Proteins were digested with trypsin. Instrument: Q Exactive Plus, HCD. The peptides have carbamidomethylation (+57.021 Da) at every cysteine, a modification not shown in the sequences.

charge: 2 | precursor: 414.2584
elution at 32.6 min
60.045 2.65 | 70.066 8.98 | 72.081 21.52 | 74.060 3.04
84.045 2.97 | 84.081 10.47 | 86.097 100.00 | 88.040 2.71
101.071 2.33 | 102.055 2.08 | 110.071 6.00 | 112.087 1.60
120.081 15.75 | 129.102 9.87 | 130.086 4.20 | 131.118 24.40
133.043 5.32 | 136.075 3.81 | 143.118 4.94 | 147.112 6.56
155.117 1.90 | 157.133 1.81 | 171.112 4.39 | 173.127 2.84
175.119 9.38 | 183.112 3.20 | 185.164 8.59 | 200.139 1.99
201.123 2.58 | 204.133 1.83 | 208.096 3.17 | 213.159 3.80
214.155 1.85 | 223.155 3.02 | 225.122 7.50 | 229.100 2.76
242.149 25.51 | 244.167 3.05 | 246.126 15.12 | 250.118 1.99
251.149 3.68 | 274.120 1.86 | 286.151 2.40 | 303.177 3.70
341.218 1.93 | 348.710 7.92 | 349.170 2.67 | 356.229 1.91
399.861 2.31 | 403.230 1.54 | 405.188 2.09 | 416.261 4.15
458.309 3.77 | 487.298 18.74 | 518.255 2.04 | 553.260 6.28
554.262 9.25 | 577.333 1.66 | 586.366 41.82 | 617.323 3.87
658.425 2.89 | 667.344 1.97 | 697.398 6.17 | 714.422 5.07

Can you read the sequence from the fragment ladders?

The 2+ precursor ion, m/z 414.2584, has neutral mass 826.502 Da.

From the C-terminus, the y series, with water plus one proton (19.018) as its origin:
y1 175.119: +156.101 = R
y2 303.177: +128.058 = Q
y3 416.261: +113.084 = L/I
y4 487.298: +71.037 = A
y5 586.366: +99.068 = V
y6 714.422: +128.056 = Q
The gap from the last y ion to the whole peptide (MH+) is 113.09, which corresponds to L/I

The b series is read from the N-terminus and starts from a proton (1.007):
b2 242.149: +241.142 = possibly L/I + Q (order not shown)
b3 341.218: +99.069 = V

The match is the peptide LQVALQR. Its calculated mass is 826.502 Da. Caveat: nothing in these steps tells L from I.

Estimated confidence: secure
Ion assignments: y1 (175.119), y2 (303.177), y3 (416.261), y4 (487.298), y5 (586.366), y6 (714.422), b2 (242.149), b3 (341.218), y2-NH3 (286.151), y6-NH3 (697.398), b2-NH3 (225.122), a2 (214.155), internal-VA-CO (143.118), internal-VA (171.112), Imm-V (72.081), Imm-Q-NH3 (84.045), Imm-L/I (86.097), Imm-Q (101.071), Imm-R-NH3 (112.087)